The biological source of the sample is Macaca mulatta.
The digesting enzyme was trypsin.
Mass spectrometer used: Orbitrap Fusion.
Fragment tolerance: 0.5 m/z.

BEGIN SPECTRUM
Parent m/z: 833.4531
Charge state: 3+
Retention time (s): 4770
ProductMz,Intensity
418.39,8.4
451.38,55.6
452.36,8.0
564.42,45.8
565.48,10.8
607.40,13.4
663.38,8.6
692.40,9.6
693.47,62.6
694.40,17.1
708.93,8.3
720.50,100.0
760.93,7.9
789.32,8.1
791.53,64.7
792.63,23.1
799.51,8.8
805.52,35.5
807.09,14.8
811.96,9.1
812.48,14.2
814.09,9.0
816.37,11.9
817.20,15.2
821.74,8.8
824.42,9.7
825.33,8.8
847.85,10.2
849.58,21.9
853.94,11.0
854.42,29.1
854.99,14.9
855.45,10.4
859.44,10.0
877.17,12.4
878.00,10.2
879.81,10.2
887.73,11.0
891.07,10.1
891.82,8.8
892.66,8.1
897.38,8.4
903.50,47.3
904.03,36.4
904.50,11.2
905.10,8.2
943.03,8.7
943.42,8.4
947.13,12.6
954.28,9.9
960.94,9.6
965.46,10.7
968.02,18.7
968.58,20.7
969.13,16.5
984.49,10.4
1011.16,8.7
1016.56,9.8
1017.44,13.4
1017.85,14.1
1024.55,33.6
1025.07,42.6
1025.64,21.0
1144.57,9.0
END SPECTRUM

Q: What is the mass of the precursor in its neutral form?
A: In daltons, 2497.337, from (m/z − 1.00728) × 3.

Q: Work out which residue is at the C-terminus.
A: The residue is lysine (K).

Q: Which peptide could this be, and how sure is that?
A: [TMTpro]-LSSAQPQGSC[Carbamidomethyl]SLEGVEIK[TMTpro], 0.99

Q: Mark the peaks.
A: {"451.38": "y_1", "564.42": "y_2", "693.47": "y_3", "849.58": "y_5", "954.28": "y_15^2", "418.39": "b_1", "663.38": "b_4", "791.53": "b_5", "1016.56": "b_7", "760.93": "b_12^2", "853.94": "b_14^2", "903.50": "b_15^2", "968.02": "b_16^2", "1024.55": "b_17^2", "452.36": "y_1 M+1", "565.48": "y_2 M+1", "694.40": "y_3 M+1"}

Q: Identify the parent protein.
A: Complement C2 (C2, F6YJW2), residues 530 to 547 (not unique: other genes encoding it, 1).